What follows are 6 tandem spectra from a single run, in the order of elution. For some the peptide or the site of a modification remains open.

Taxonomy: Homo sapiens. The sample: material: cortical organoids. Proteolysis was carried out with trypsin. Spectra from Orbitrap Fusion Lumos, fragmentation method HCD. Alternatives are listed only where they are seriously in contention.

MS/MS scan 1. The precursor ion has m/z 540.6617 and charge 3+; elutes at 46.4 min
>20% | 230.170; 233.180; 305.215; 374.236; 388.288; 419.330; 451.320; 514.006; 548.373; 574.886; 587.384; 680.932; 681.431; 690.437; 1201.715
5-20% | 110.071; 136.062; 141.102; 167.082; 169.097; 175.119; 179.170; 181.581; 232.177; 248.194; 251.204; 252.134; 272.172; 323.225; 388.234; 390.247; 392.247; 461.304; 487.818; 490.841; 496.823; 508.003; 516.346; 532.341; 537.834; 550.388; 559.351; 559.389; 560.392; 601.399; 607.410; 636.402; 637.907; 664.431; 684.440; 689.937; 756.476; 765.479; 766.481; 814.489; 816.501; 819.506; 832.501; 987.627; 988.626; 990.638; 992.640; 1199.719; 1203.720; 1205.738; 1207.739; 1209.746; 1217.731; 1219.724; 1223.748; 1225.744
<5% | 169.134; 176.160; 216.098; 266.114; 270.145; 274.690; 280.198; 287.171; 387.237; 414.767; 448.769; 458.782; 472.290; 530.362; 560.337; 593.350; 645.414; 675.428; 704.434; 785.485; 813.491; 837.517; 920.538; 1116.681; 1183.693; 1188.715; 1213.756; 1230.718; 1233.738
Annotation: -
Candidate peptides: unassigned
Observed mass: 1618.963 Da

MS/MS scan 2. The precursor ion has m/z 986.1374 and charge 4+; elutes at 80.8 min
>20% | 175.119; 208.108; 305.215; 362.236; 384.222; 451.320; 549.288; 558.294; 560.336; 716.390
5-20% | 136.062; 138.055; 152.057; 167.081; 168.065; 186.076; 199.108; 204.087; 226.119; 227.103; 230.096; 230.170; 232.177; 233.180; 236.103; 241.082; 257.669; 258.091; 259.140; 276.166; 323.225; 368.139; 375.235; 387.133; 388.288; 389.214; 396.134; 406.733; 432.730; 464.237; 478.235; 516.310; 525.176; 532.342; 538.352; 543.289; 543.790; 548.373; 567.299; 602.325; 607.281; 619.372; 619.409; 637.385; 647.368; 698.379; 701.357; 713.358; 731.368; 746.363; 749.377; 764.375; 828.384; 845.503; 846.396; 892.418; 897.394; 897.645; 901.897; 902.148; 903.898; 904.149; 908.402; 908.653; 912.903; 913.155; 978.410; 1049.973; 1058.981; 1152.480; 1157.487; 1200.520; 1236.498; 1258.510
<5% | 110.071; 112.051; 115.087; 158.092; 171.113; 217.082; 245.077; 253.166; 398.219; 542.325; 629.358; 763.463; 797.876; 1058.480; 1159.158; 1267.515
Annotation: -
Candidate peptides: no peptide assigned
Observed mass: 3940.520 Da

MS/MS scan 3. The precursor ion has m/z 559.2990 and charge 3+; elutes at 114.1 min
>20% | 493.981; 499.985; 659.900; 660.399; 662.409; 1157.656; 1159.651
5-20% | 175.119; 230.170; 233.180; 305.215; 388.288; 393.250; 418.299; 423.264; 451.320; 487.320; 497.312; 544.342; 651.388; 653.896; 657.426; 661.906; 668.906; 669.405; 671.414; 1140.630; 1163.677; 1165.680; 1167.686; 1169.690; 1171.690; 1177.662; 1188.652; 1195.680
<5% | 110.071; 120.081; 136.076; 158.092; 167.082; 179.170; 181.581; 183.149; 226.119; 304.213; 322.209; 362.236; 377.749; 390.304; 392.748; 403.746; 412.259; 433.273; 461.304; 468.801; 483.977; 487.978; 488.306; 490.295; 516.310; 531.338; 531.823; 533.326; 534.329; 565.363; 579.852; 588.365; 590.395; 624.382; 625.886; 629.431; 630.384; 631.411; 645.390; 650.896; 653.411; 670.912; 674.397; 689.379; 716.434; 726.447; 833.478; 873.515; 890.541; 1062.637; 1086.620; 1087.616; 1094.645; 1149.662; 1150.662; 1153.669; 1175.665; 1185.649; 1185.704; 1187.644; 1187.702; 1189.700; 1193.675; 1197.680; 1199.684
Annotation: -
Candidate peptides: unidentified
Observed mass: 1674.875 Da

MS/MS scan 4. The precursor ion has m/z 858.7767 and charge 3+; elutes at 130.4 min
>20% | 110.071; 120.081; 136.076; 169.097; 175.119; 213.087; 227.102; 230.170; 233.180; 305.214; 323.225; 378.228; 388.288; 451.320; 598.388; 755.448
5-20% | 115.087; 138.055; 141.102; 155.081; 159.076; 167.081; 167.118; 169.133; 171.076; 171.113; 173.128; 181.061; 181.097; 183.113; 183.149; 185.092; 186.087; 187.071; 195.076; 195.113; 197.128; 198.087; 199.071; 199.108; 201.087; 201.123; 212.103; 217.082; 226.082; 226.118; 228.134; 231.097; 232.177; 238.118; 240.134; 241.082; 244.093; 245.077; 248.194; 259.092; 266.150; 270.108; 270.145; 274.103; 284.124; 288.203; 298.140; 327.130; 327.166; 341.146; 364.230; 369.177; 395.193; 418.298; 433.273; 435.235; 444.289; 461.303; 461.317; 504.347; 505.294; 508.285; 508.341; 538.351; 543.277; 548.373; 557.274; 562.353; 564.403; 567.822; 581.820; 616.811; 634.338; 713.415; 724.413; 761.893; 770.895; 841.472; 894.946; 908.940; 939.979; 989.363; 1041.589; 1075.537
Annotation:
imm F	120.081
imm Y	136.076
intact tag	305.214
b(4)-H3PO4++	378.228
y(1)	451.320
b(1)	461.317
b(6)-H3PO4++	508.285
b(6)++	557.274
b(7)-H3PO4++	581.820
y(2)	598.388
y(3)	713.415
b(4)-H3PO4	755.448
b(10)-H3PO4++	761.893
y(4)	841.472
b(13)-H3PO4++	939.979
y(6)	1041.589
Candidate peptides:
- (+304.21)-RPNT(+79.97)PYFIC(+57.02)SIQDFK(+304.21)	98%
Calculated mass: 2573.2999 Da | Explained intensity: 31% | Cleavages seen: 7 of 14 | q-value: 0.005 | Observed mass: 2573.308 Da | Stretches of unproven order: P2-Y6, F7-C9, S10-I11

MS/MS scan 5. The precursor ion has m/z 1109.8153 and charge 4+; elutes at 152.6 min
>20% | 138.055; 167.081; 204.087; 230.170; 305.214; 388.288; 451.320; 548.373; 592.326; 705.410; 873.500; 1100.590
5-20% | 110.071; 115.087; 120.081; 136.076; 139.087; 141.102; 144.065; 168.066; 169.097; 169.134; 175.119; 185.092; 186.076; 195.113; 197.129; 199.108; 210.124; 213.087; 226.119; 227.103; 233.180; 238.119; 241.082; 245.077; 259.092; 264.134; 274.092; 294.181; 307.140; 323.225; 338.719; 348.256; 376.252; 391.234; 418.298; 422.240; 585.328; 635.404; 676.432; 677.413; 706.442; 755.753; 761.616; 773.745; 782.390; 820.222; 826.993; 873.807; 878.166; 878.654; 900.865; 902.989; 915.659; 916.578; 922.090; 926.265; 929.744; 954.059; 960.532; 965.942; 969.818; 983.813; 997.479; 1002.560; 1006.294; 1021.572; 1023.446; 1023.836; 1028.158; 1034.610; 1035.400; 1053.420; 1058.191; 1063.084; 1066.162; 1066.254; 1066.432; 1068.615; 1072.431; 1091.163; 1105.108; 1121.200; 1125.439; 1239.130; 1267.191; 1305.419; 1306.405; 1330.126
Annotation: -
Candidate peptides: unidentified
Observed mass: 4435.232 Da

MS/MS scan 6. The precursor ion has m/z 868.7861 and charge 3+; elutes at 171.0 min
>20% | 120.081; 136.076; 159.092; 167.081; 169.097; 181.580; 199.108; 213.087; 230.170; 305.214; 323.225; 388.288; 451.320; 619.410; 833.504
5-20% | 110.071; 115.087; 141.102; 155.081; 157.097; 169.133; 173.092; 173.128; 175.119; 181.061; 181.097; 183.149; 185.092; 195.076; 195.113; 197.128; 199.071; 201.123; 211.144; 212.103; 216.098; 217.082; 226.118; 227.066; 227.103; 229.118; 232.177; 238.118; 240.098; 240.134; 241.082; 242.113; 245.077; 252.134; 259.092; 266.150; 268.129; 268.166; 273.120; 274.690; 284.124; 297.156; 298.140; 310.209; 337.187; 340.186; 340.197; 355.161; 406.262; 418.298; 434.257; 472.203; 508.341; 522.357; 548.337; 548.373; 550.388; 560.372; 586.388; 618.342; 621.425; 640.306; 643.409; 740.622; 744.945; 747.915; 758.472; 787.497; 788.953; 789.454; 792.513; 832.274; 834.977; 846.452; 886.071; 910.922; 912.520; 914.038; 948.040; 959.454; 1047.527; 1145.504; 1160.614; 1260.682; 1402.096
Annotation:
imm W	159.092
intact tag	305.214
b(1)	418.298
y(1)	451.320
y(2)	550.388
b(3)-H3PO4	586.388
y(3)	621.425
b(4)-H3PO4	643.409
y(5)	833.504
b(8)-H3PO4	1047.527
b(8)	1145.504
b(9)-H3PO4	1160.614
Candidate peptides:
- (+304.21)-IS(+79.97)VGSDSDLVIWDPDAVK(+304.21)	80%
- (+304.21)-ISVGS(+79.97)DSDLVIWDPDAVK(+304.21)	10%
- (+304.21)-ISVGSDS(+79.97)DLVIWDPDAVK(+304.21)	5%
Positional isomers that this scan does not fully resolve.
Observed mass: 2603.336 Da